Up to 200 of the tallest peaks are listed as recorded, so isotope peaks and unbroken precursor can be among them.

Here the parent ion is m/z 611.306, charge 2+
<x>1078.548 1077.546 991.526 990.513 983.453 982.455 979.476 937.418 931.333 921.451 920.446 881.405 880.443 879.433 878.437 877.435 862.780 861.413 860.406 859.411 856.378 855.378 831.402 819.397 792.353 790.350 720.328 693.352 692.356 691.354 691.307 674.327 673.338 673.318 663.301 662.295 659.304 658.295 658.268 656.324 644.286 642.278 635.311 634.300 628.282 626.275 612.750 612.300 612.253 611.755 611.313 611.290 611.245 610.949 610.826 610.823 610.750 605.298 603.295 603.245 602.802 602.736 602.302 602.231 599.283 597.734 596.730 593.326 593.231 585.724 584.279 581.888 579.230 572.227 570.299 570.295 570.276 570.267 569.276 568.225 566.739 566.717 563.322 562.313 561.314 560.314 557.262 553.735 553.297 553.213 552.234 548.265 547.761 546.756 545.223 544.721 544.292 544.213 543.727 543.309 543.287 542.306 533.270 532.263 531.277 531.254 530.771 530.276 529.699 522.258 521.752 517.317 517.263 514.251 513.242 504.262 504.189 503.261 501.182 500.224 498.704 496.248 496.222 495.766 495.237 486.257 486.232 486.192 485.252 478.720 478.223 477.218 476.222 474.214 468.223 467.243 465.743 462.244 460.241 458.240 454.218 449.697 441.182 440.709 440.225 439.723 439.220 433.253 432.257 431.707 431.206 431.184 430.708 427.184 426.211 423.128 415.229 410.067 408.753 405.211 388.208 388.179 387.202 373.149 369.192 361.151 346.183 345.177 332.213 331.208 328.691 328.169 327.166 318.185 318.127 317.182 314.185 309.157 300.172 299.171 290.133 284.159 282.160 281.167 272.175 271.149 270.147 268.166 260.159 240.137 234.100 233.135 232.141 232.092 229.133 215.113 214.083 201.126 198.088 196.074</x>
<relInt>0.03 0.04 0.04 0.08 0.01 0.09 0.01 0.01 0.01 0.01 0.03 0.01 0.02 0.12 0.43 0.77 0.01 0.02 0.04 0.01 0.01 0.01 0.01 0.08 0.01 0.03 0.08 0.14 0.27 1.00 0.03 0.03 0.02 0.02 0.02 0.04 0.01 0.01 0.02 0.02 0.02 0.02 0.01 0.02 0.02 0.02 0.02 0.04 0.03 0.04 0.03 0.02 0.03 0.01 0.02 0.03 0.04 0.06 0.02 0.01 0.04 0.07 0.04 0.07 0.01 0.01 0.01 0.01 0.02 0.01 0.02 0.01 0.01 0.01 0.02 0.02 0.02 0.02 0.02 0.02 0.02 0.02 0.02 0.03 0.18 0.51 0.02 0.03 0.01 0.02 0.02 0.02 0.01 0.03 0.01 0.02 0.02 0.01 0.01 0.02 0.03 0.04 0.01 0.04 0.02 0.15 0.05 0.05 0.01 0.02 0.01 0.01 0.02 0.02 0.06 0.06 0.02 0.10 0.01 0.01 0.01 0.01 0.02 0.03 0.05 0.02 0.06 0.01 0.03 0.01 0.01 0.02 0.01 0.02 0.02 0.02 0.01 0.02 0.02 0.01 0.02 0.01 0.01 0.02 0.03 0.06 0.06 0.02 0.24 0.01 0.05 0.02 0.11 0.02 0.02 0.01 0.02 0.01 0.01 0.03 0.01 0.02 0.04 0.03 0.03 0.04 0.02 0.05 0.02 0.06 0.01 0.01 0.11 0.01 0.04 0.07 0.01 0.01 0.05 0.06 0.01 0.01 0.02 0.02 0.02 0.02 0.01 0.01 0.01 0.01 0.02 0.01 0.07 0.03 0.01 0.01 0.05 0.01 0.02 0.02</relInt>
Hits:
  GSSIVTEWNTK [95%]
Modified residues: none | Chemical formula: C53H84N14O19 | Theoretical neutral mass: 1220.6037 Da | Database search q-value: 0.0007 | Species: Acetivibrio thermocellus | Residues the ladder does not order: G1-S2, V5-E7, N9-K11
Fragment assignments: b3-H2O (214.083) | b3 (232.092) | b4-H2O (327.166) | b4-H2O isotope (328.169) | b4 (345.177) | b4 isotope (346.183) | y7-NH3^2+ (430.708) | y7-NH3^2+ isotope (431.206) | y7-NH3^2+ 2nd isotope (431.707) | y7^2+ (439.220) | y7^2+ isotope (439.723) | y7^2+ 2nd isotope (440.225) | y8^2+ (495.766) | y4-H2O (530.276) | y9-NH3^2+ (530.771) | y4-NH3 (531.254) | y9-NH3^2+ isotope (531.277) | prec-H2O^2+ (602.302) | prec-H2O^2+ isotope (602.802) | b7-H2O (656.324) | y5-H2O (659.304) | b7 (674.327) | y7-H2O (859.411) | b8 (860.406) | b8 isotope (861.413) | y7 (877.435) | y7 isotope (878.437) | y7 2nd isotope (879.433) | y7 3rd isotope (880.443) | y8 (990.513) | y9 (1077.546) | y9 isotope (1078.548)

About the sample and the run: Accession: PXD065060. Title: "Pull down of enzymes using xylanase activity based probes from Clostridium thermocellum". The origin of the sample is Acetivibrio thermocellus DSM 2360. The sample: strain: DSM 2360; material: secretome; medium: MTC medium with cellobiose. The protease used was trypsin. What were the spectra measured on? timsTOF HT.